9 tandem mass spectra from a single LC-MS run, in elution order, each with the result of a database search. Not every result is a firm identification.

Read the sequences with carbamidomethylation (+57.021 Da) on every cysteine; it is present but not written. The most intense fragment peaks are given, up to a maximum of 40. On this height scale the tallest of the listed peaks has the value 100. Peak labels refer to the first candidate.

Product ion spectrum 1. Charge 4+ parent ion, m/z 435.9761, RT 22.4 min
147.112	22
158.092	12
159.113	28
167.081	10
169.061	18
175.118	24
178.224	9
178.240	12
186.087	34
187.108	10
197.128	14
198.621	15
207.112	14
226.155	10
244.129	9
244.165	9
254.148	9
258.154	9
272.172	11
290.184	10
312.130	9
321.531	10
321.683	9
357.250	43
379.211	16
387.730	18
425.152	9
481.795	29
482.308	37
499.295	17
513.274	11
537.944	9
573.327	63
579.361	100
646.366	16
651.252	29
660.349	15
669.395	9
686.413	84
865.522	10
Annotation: 175.118 -> y(1) +R | 272.172 -> y(2) +P | 482.308 -> y(4) +PL | 579.361 -> y(5) +P | 290.184 -> y(5)^2 | 865.522 -> y(8) +GTK | 481.795 -> y(9)^2 +P | 321.531 -> y(9)^3 | 258.154 -> b(2) +TR | 425.152 -> b(3) +S[Phospho] | 651.252 -> b(5) +PE | 158.092 -> y(1)-NH3
Assignment: TRS[Phospho]PEQPGTKPPLPR
Est. probability: 95%
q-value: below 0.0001; Precursor neutral mass: 1739.875 Da; Residues the ladder does not order: T1-R2, P4-E5, G8-K10, P12-L13

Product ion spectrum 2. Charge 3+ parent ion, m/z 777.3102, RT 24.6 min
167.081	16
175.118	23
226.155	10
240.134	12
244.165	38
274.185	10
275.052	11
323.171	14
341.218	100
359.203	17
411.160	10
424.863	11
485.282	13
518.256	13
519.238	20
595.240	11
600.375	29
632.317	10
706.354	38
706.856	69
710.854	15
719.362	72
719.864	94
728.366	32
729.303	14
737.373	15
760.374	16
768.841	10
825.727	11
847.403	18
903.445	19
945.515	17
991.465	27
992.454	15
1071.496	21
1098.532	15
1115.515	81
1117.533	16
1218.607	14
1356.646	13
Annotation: 175.118 -> y(1) +R | 359.203 -> y(3) +SP | 519.238 -> y(4) +C | 632.317 -> y(5) +L | 760.374 -> y(6) +Q | 847.403 -> y(7) +S | 991.465 -> y(9) +GS
Assignment: ASGSGSCNAPGS[Phospho]PEGSSQLCSPR
Est. probability: 70%
Other candidates: ASGS[Phospho]GSCNAPGSPEGSSQLCSPR (prob. 5%); AS[Phospho]GSGSCNAPGSPEGSSQLCSPR (prob. 5%); ASGSGS[Phospho]CNAPGSPEGSSQLCSPR (prob. 5%)
Precursor neutral mass: 2328.909 Da

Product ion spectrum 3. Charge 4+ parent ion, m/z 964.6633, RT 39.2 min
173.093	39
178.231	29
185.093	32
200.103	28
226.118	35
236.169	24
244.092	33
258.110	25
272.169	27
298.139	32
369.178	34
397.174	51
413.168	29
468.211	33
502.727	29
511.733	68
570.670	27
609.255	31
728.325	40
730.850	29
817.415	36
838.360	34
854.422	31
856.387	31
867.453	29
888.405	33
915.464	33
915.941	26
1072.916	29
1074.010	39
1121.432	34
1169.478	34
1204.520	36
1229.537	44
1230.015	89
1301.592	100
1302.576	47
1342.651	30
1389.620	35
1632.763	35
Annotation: 1072.916 -> y(19)^2 | 1230.015 -> y(22)^2 +AEN | 200.103 -> b(2) +QA | 728.325 -> b(7) | 856.387 -> b(8) +Q | 1204.520 -> y(11)-H3PO4 | 1301.592 -> y(12)-H3PO4 | 1121.432 -> y(20)-NH3^2 | 1229.537 -> y(23)-H3PO4^2 | 397.174 -> b(4)-NH3 | 468.211 -> b(5)-NH3 | 838.360 -> b(8)-H2O | 298.139 -> internal-PAE
Assignment: QADVADQQTTELPAENGETENQSPASEEEKEAKS[Phospho]D
Est. probability: 30%
Other candidates: QADVADQQTTELPAENGETENQSPAS[Phospho]EEEKEAKSD (prob. 25%)
Precursor neutral mass: 3854.624 Da

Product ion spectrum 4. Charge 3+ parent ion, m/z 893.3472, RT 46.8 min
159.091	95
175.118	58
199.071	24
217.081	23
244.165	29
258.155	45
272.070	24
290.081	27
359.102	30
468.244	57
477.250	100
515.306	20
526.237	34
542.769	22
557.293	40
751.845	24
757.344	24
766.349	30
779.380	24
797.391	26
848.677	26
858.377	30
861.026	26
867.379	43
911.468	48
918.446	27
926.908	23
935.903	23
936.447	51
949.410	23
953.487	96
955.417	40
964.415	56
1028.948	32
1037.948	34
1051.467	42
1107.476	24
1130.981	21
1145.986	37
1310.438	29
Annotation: 175.118 -> y(1) +R | 515.306 -> y(4) +PSR | 258.155 -> y(4)^2 | 1051.467 -> y(9) | 526.237 -> y(9)^2 | 290.081 -> b(2) +EC | 1310.438 -> b(11) | 953.487 -> y(9)-H3PO4 | 477.250 -> y(9)-H3PO4^2 | 542.769 -> y(10)-H3PO4^2 | 766.349 -> y(13)-H3PO4^2 | 867.379 -> y(15)-H3PO4^2 | 935.903 -> y(16)-H3PO4^2 | 964.415 -> y(17)-H3PO4^2 | 1037.948 -> y(18)-H3PO4^2 | 1145.986 -> y(20)-H3PO4^2 | 272.070 -> b(2)-H2O | 359.102 -> b(3)-H2O | 199.071 -> internal-SE-H2O | 217.081 -> internal-SE | 159.091 -> imm W
Assignment: ECSEFGHSDTCWMPGQSS[Phospho]PSRR
Est. probability: 90%
Other candidates: ECSEFGHSDTCWMPGQS[Phospho]SPSRR (prob. 10%)
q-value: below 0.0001; Precursor neutral mass: 2677.020 Da; Residues the ladder does not order: E1-C2, S3-C11, W12-M13, P14-S18, P19-R21

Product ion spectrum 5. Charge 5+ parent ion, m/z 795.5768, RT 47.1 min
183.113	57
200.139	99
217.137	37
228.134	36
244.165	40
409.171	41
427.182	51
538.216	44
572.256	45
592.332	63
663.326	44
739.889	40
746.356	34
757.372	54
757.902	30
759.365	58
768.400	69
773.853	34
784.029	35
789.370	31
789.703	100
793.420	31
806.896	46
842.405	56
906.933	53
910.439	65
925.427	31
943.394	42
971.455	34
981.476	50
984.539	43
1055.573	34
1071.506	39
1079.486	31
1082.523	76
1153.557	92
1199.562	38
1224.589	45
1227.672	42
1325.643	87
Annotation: 592.332 -> y(12)^2 | 925.427 -> y(18)^2 | 200.139 -> b(2) +KA | 759.365 -> b(7) | 1071.506 -> b(10) +PSQ | 1199.562 -> b(11) +Q | 739.889 -> y(15)-H3PO4^2 | 768.400 -> y(16)-H3PO4^2 | 183.113 -> b(2)-NH3 | 228.134 -> internal-VAG
Assignment: KANSTQEPSQQPASSGASPLSASEGPES[Phospho]PGSSRPSVAGLR
Est. probability: 60%
Precursor neutral mass: 3972.848 Da

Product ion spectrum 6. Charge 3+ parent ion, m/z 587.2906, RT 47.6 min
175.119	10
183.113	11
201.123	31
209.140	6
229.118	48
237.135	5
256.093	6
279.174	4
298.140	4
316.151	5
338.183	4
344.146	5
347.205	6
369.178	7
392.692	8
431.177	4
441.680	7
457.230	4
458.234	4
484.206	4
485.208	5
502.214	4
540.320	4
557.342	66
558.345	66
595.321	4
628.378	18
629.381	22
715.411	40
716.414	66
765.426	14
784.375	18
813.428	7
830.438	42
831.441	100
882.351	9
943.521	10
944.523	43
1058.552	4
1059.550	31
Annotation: 175.119 -> y(1) +R | 338.183 -> y(2) +Y | 882.351 -> y(6) | 441.680 -> y(6)^2 | 237.135 -> b(2) +HV | 595.321 -> b(6) | 765.426 -> b(8) +LG | 784.375 -> y(6)-H3PO4 | 392.692 -> y(6)-H3PO4^2 | 209.140 -> a(2)
Assignment: HVLSGTLGIPEHT[Phospho]YR
Est. probability: 90%
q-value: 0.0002; Precursor neutral mass: 1758.850 Da; Residues the ladder does not order: H1-V2, L3-T6, L7-G8, P10-T13
Further peaks fit a co-eluting peptide: LDIDSAPITAR, 2+, precursor 586.32. Ions: 229.118 -> b(2) | 347.205 -> y(3) | 457.230 -> b(4) | 557.342 -> y(5) | 628.378 -> y(6) | 715.411 -> y(7) | 830.438 -> y(8) | 943.521 -> y(9) | 1058.552 -> y(10)

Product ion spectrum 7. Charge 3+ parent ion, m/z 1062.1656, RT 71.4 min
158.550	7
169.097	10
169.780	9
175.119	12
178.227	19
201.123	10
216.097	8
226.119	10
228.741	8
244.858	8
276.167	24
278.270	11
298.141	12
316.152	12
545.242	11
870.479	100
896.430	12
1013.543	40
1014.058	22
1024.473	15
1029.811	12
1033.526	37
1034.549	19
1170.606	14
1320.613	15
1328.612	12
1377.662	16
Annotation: 175.119 -> y(1) +R | 870.479 -> y(8) | 1033.526 -> y(9) +Y | 1170.606 -> y(10) +H | 201.123 -> b(2) +IS | 316.152 -> b(3) +D | 298.141 -> b(3)-H2O
Assignment: ISDLGNKTS[Phospho]PMSHSFANFHYPGVQNLSR
Est. probability: 25%
Other candidates: ISDLGNKTSPMSHS[Phospho]FANFHYPGVQNLSR (prob. 15%); ISDLGNKTSPMS[Phospho]HSFANFHYPGVQNLSR (prob. 10%); ISDLGNKT[Phospho]SPMSHSFANFHYPGVQNLSR (prob. 5%)
Precursor neutral mass: 3183.475 Da

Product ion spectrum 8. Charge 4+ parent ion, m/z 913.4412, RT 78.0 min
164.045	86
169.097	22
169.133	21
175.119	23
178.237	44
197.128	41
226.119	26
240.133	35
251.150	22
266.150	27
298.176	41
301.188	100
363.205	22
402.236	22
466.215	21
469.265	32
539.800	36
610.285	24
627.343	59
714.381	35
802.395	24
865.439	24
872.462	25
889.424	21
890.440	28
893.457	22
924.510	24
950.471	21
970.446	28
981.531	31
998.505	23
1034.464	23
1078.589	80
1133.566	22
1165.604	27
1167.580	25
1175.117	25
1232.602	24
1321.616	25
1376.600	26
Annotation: 301.188 -> y(3) +PGK | 402.236 -> y(4) +T | 627.343 -> y(7) +PGA | 714.381 -> y(8) +S | 924.510 -> y(10) +PL | 981.531 -> y(11) +G | 1078.589 -> y(12) +P | 539.800 -> y(12)^2 | 1165.604 -> y(13) +S | 890.440 -> y(19)^2 | 226.119 -> internal-PGA | 298.176 -> internal-PVT
Assignment: AMVADNSVGDIESPVTPSTPGS[Phospho]PPVSPGPLSPGATPGK
Est. probability: 40%
Other candidates: AMVADNSVGDIES[Phospho]PVTPSTPGSPPVSPGPLSPGATPGK (prob. 10%)
Precursor neutral mass: 3649.736 Da

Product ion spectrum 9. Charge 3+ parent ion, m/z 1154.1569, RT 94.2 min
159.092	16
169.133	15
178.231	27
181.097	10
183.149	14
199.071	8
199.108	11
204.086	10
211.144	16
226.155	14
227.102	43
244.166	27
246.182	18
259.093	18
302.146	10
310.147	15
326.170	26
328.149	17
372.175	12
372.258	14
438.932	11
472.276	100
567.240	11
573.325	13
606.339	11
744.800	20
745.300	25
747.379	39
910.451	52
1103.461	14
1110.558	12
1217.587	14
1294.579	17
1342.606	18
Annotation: 246.182 -> y(2) +VK | 472.276 -> y(4) +PE | 573.325 -> y(5) +T | 747.379 -> y(7) +SS | 910.451 -> y(8) +Y | 1110.558 -> y(10) +SI | 745.300 -> y(13)-NH3^2 | 326.170 -> internal-PEV | 328.149 -> internal-PET | 372.175 -> internal-EEL
Assignment: IGFPETAEEELEEIAS[Phospho]ENS[Phospho]DSIYSSTPEVK
Est. probability: 20%
Other candidates: IGFPET[Phospho]AEEELEEIASENS[Phospho]DSIYSSTPEVK (prob. 15%); IGFPET[Phospho]AEEELEEIAS[Phospho]ENSDSIYSSTPEVK (prob. 15%)
Precursor neutral mass: 3459.449 Da

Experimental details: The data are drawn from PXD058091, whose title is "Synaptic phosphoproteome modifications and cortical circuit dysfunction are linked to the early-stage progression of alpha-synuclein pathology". The material is from Mus musculus. The digest was prepared with trypsin. The instrument was Orbitrap Fusion Lumos, and the fragmentation method was HCD.